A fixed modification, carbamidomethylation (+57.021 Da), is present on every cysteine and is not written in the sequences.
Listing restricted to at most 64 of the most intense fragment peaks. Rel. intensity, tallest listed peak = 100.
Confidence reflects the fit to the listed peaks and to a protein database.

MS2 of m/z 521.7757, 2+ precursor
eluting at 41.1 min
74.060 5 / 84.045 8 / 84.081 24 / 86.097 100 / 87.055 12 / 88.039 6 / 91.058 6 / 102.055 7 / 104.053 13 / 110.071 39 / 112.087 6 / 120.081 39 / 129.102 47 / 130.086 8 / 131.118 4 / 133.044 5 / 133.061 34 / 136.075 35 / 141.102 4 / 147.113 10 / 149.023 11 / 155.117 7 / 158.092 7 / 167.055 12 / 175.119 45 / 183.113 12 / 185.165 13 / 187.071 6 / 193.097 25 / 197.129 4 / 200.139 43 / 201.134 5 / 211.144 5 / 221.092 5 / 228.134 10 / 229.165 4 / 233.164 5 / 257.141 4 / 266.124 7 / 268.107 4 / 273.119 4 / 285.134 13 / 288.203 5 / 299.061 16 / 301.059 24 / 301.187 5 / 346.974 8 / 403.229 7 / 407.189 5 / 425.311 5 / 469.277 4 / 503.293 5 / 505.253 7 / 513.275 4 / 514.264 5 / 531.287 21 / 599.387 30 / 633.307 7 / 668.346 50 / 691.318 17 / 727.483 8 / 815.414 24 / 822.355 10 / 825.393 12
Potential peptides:
#1 NLFHQIDR, 99%
Molecular formula: C46H71N15O13
Theoretical neutral mass: 1041.5356 Da
Mass error: +1.2 ppm
Intensity explained: 48%
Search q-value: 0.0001
Protein's organism: Schistosoma mansoni
Fragment annotation: imm. Q-NH3 (84.045) | imm. L/I (86.097) | a1 (87.055) | imm. D (88.039) | imm. H (110.071) | imm. R-NH3 (112.087) | imm. F (120.081) | y1-NH3 (158.092) | y1 (175.119) | a2 (200.139) | b2 (228.134) | y4-H2O++ (257.141) | int(HQ) (266.124) | y2-NH3 (273.119) | int(FH) (285.134) | y3 (403.229) | y4-H2O (513.275) | y4-NH3 (514.264) | y4 (531.287) | y5 (668.346) | y6 (815.414)

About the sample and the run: Organism of origin: Schistosoma mansoni. Recorded for this sample: material: male head; time: adult, 45 days after mouse infection; sex: male. Proteolysis was carried out with trypsin.